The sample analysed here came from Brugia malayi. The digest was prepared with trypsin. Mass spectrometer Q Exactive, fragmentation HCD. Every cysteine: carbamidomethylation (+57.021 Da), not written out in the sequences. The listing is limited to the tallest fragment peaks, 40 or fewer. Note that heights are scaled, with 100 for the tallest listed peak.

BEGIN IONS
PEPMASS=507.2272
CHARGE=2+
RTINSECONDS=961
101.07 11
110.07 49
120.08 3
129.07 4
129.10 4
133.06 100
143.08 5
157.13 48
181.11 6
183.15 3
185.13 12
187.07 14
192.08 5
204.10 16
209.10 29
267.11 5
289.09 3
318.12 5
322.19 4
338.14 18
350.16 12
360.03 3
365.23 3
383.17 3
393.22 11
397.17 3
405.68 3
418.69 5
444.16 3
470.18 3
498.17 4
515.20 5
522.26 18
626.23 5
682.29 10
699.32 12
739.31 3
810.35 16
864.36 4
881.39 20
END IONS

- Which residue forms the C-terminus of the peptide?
  Asparagine (N)

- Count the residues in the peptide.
  9 residues in total.

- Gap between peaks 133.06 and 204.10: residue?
  The spacing comes out at 71.04. That corresponds to alanine (A), residue mass 71.04.

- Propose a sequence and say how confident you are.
  AIAHECQAN (98%)

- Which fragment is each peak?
  133.06: y1 | 204.10: y2 | 185.13: b2 | 393.22: b4 | 522.26: b5 | 682.29: b6 | 810.35: b7 | 405.68: b7++ | 881.39: b8 | 187.07: y2-NH3 | 397.17: b7-NH3++ | 864.36: b8-NH3 | 157.13: a2 | 365.23: a4 | 181.11: internal-AH-CO | 209.10: internal-AH | 267.11: internal-HE | 289.09: internal-CQ | 322.19: internal-IAH | 338.14: internal-AHE | 498.17: internal-AHEC | 101.07: immonium Q | 110.07: immonium H